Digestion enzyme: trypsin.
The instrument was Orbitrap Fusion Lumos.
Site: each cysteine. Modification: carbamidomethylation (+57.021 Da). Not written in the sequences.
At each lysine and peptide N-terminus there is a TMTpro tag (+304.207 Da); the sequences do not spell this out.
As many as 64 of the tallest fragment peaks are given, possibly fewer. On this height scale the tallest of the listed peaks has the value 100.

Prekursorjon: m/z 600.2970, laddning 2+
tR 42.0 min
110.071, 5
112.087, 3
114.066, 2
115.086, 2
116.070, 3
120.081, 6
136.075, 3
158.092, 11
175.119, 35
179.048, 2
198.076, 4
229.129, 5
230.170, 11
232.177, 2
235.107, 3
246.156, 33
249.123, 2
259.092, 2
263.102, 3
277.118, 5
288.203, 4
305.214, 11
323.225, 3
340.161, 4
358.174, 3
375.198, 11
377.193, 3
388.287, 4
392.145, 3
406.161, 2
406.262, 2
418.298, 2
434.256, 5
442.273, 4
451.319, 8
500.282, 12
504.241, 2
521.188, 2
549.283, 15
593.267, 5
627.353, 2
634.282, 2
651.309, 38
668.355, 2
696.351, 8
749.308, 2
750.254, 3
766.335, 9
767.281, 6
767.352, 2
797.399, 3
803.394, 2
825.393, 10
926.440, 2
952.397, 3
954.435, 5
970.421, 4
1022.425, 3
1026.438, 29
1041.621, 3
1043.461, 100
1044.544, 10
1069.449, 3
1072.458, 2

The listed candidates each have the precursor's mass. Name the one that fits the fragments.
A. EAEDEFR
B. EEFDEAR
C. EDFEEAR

Option C, EDFEEAR. Series b and y, matched ions: 3 for A, 7 for B and 11 for C.

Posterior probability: 0.99
Identified fragments:
112.087  imm R-NH3
120.081  imm F
158.092  y1-NH3
175.119  y1
229.129  y2-NH3
235.107  internal-DF-CO
246.156  y2
249.123  internal-FE-CO
259.092  internal-EE
263.102  internal-DF
277.118  internal-FE
305.214  cleaved tag
358.174  y3-NH3
375.198  y3
392.145  internal-DFE
406.161  internal-FEE
406.262  a1
434.256  b1
504.241  y4
521.188  internal-DFEE
549.283  b2
634.282  y5-NH3
651.309  y5
668.355  a3
696.351  b3
749.308  y6-NH3
766.335  y6
797.399  a4
825.393  b4
926.440  a5
954.435  b5